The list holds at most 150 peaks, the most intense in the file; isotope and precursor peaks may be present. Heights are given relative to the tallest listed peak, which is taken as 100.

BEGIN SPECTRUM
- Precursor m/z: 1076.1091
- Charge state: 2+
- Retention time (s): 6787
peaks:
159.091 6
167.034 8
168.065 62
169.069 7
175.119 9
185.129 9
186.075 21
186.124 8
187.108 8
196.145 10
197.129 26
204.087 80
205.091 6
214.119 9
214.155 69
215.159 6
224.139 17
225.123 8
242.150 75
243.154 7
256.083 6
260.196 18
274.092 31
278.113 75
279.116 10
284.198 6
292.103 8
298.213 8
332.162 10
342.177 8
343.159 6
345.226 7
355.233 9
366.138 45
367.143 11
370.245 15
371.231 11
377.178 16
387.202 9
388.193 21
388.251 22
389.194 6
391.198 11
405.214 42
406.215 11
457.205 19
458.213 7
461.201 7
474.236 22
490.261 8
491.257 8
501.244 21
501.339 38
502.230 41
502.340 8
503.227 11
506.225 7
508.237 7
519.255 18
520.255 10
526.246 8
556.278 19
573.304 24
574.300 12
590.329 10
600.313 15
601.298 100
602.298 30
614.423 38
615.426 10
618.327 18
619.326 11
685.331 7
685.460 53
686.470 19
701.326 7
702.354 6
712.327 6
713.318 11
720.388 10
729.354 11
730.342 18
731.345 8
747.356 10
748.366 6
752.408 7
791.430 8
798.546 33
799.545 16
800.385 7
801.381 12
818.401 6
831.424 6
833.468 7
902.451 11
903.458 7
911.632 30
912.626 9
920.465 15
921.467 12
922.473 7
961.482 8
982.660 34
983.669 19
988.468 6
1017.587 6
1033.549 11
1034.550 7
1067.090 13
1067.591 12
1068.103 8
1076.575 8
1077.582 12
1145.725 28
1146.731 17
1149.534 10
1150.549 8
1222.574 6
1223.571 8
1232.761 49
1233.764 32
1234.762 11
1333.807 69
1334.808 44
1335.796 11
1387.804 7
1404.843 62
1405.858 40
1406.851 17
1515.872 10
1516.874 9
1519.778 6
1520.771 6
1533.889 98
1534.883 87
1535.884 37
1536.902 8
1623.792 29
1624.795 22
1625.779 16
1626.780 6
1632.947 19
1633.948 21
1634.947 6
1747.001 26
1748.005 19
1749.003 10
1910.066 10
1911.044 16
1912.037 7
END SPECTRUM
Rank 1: QLYNVEATSYALLALLQLK (99%)
Bonds covered: 16 of 18 | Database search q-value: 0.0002 | Protein: Complement C3 (C3, P01024) | Organism: Homo sapiens | Order taken from the database: Q1-L2, L18-K19
Marked peaks:
mz,ion
185.129,internal AL
186.124,internal NV-CO
214.119,internal NV
214.155,a2
215.159,a2 iso1
224.139,b2-H2O
225.123,b2-NH3
242.150,b2
243.154,b2 iso1
260.196,y2
278.113,internal YN
279.116,internal YN iso1
298.213,internal ALL
343.159,internal NVE
355.233,internal LLQ
370.245,y3-H2O
371.231,y3-NH3
387.202,b3-H2O
388.251,y3
391.198,internal LYN
405.214,b3
406.215,b3 iso1
491.257,a4
501.244,b4-H2O
501.339,y4
502.230,b4-NH3
502.340,y4 iso1
506.225,internal YNVE
519.255,b4
520.255,b4 iso1
590.329,a5
600.313,b5-H2O
601.298,b5-NH3
602.298,b5-NH3 iso1
614.423,y5
615.426,y5 iso1
618.327,b5
619.326,b5 iso1
685.460,y6
729.354,b6-H2O
730.342,b6-NH3
731.345,b6-NH3 iso1
747.356,b6
748.366,b6 iso1
798.546,y7
799.545,y7 iso1
800.385,b7-H2O
801.381,b7-NH3
818.401,b7
911.632,y8
982.660,y9
983.669,y9 iso1
988.468,b9-H2O
1067.090,precursor-H2O^2
1067.591,precursor-H2O^2 iso1
1145.725,y10
1146.731,y10 iso1
1222.574,b11-H2O
1223.571,b11-NH3
1232.761,y11
1233.764,y11 iso1
1234.762,y11 iso2
1333.807,y12
1334.808,y12 iso1
1387.804,y13-NH3
1404.843,y13
1405.858,y13 iso1
1406.851,y13 iso2
1515.872,y14-H2O
1516.874,y14-H2O iso1
1519.778,b14-H2O
1520.771,b14-H2O iso1
1533.889,y14
1534.883,y14 iso1
1535.884,y14 iso2
1632.947,y15
1633.948,y15 iso1
1634.947,y15 iso2
1747.001,y16
1748.005,y16 iso1
1749.003,y16 iso2
1910.066,y17

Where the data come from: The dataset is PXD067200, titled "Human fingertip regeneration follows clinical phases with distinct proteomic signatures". The analysed material came from Homo sapiens. Sample conditions: material: wound fluid; clinical group: fingertip amputation wound; treatment: silicone finger cap. The protein sample was treated with trypsin for digestion. Data were collected on Q Exactive HF.